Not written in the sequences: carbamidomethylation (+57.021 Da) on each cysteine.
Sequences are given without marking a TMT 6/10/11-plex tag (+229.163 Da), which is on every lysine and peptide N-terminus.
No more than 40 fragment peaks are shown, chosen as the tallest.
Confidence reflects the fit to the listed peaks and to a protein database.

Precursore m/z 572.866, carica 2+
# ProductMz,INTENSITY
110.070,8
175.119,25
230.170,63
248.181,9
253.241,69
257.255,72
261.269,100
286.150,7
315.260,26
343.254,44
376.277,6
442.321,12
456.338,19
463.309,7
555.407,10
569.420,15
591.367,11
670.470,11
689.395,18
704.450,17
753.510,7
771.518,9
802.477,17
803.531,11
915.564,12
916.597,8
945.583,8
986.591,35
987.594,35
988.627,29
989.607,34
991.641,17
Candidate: LILTTAQR (secure)
Modified residues: only the fixed ones | Matched intensity: 34% | Bonds covered: 6 of 7 | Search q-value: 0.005 | Protein match: Transcriptional coactivator YAP1 (MGAL_10B024445, A0A8B6CGI9) | Observed mass: 1143.717 Da
Peak identities: 175.119 -> y1, 230.170 -> whole tag, 286.150 -> y2-NH3, 315.260 -> a1, 343.254 -> b1, 456.338 -> b2, 569.420 -> b3, 670.470 -> b4, 689.395 -> y6, 753.510 -> b5-H2O, 771.518 -> b5, 802.477 -> y7

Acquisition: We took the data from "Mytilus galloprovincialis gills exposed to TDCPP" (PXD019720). The sample was sourced from Mytilus galloprovincialis. Sample conditions: run type: fraction series; material: gills; mixed conditions: control, solvent control (acetone) and TDCPP 10 µg/L at 7 and 28 days; extract: high pH reversed-phase peptide fraction; fraction: fraction 8. Proteolysis: trypsin. The mass spectrometer used for acquisition was LTQ Orbitrap Elite.